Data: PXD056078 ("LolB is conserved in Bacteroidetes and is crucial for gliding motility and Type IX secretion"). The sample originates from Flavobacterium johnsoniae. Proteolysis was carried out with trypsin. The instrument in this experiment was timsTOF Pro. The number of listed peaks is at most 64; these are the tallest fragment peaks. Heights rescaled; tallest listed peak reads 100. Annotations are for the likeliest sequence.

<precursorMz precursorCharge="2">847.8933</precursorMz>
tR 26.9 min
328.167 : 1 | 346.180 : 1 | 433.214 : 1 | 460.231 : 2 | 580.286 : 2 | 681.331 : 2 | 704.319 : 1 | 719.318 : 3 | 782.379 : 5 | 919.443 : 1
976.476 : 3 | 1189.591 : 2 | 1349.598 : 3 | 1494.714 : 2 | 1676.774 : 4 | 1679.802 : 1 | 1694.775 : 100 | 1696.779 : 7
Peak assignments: p = 1694.775 | y(7) = 782.379 | y(12) = 1349.598 | y(9) = 976.476 | b(6) = 719.318 | y(11) = 1189.591 | y(5) = 580.286 | y(6) = 681.331 | y(8)^2 = 460.231 | y(8) = 919.443 | b(3)-18 = 328.167 | b(3) = 346.180 | y(4) = 433.214
Sequence: MTLC[Carbamidomethyl]NVGHTTFGSNR
Posterior probability: 99%
Modified residues: carbamidomethylation on C4 | Formula: C69H111N23O23S2 | Monoisotopic mass: 1693.7665 Da | Matched intensity: 89% | Bonds covered: 8 of 14 | From protein: tRNA(Ile)-lysidine synthase (tilS, A0A1M5PZZ2) | Measured neutral mass: 1693.772 Da